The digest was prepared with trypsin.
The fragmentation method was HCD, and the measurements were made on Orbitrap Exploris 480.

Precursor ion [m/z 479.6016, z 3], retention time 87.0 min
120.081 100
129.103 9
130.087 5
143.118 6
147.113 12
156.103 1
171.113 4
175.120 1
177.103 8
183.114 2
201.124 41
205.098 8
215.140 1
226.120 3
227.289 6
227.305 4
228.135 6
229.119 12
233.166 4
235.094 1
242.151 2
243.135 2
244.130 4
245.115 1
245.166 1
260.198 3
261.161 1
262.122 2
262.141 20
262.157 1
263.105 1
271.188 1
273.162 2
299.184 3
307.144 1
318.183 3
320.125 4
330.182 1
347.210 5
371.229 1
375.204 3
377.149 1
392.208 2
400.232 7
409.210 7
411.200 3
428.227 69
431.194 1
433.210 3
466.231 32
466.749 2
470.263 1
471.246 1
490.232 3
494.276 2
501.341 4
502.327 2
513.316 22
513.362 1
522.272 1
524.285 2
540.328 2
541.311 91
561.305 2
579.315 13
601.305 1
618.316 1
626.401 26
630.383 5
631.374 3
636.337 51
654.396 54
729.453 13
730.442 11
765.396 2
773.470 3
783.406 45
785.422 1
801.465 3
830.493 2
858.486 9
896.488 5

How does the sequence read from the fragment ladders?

For precursor m/z 479.6016 and charge 3+: neutral mass 1435.783 Da.

y ladder from the C-terminus, baseline water + proton = 19.018:
y1 147.113: +128.095 = K
y2 262.141: +115.028 = D
y3 409.210: +147.069 = F
y4 466.231: +57.021 = G
y5 579.315: +113.084 = L/I
y6 636.337: +57.022 = G
y7 783.406: +147.069 = F
y8 896.488: +113.082 = L/I
The whole peptide (MH+) lies 540.30 above the last y ion, matching a gap, left open

b fragments, read from the N-terminus, starting with one proton (1.007):
b ion 299.184: +298.177 = a gap, left open
b ion 428.227: +129.043 = E
b ion 541.311: +113.084 = L/I
b ion 654.396: +113.085 = L/I
b ion 801.465: +147.069 = F
b ion 858.486: +57.021 = G

These singly charged ions give only part of the sequence: [298.177]ELLFGLGFDK. L stands for leucine or isoleucine, which have the same mass.

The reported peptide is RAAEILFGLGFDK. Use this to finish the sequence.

The gap of 298.177 is RAA, calculated 298.175.
Whole peptide: calculated 1435.782 Da, measured 1435.783.

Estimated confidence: firm, 99%
Peaks accounted for: [(147.11, "y1+"), (262.14, "y2+"), (409.21, "y3+"), (466.23, "y4+"), (579.32, "y5+"), (636.34, "y6+"), (783.41, "y7+"), (392.21, "y7++"), (896.49, "y8+"), (299.18, "b3+"), (428.23, "b4+"), (541.31, "b5+"), (654.40, "b6+"), (801.47, "b7+"), (858.49, "b8+"), (129.10, "y1-H2O+"), (130.09, "y1-NH3+"), (244.13, "y2-H2O+"), (245.12, "y2-NH3+"), (561.31, "y5-H2O+"), (765.40, "y7-H2O+"), (411.20, "b4-NH3+"), (524.29, "b5-NH3+"), (262.16, "b5-H2O++"), (271.19, "a3+"), (400.23, "a4+"), (513.32, "a5+"), (626.40, "a6+"), (773.47, "a7+"), (830.49, "a8+"), (143.12, "internal GL-CO"), (171.11, "internal GL"), (177.10, "internal FG-CO"), (205.10, "internal FG"), (215.14, "internal EI-CO"), (228.14, "internal GLG"), (233.17, "internal LF-CO"), (243.14, "internal EI"), (261.16, "internal LF"), (263.11, "internal FD"), (318.18, "internal LFG"), (320.13, "internal GFD"), (375.20, "internal FGLG"), (433.21, "internal LGFD"), (120.08, "imm F")]